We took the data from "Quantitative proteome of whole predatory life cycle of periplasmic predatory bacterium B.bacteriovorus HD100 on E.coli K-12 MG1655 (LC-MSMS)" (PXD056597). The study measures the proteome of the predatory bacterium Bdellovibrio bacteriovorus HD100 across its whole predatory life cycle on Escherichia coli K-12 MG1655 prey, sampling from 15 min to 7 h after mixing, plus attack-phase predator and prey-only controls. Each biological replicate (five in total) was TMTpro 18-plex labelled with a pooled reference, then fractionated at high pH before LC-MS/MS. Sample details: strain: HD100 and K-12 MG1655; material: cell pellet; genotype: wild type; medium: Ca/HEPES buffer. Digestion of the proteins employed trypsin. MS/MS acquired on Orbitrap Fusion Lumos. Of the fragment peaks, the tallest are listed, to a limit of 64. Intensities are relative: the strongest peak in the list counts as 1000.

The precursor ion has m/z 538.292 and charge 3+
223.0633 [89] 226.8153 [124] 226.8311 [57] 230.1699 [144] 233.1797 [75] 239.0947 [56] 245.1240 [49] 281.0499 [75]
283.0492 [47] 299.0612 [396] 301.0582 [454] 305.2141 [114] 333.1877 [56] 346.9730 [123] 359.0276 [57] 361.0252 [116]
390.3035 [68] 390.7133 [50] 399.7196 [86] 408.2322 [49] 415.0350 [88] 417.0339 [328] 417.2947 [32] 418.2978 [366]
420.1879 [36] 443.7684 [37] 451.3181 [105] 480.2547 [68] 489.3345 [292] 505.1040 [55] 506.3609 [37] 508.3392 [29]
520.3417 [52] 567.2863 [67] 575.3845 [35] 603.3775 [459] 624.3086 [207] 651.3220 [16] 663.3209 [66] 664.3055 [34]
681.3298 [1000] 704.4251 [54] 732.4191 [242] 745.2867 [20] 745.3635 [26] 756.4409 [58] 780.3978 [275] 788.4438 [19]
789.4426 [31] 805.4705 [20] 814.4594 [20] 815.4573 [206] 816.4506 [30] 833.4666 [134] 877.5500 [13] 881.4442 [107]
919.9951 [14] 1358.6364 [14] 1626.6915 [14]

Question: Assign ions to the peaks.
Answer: 333.1877 y3 +ASR | 480.2547 y4 +F | 567.2863 y5 +S | 624.3086 y6 +G | 681.3298 y7 +G | 780.3978 y8 +V | 881.4442 y9 +T | 418.2978 b1 +[+304.2071]-L | 489.3345 b2 +A | 603.3775 b3 +N | 732.4191 b4 +E | 833.4666 b5 +T | 245.1240 y2-NH3 | 663.3209 y7-H2O | 664.3055 y7-NH3 | 815.4573 b5-H2O | 390.3035 a1 | 575.3845 a3 | 704.4251 a4 | 805.4705 a5 | 305.2141 cleaved tag

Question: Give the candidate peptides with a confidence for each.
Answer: [+304.2071]-LANETVGGSFASR
Match probability: 99%
Runners-up: none

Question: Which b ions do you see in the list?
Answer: b1, b2, b3, b4 and b5.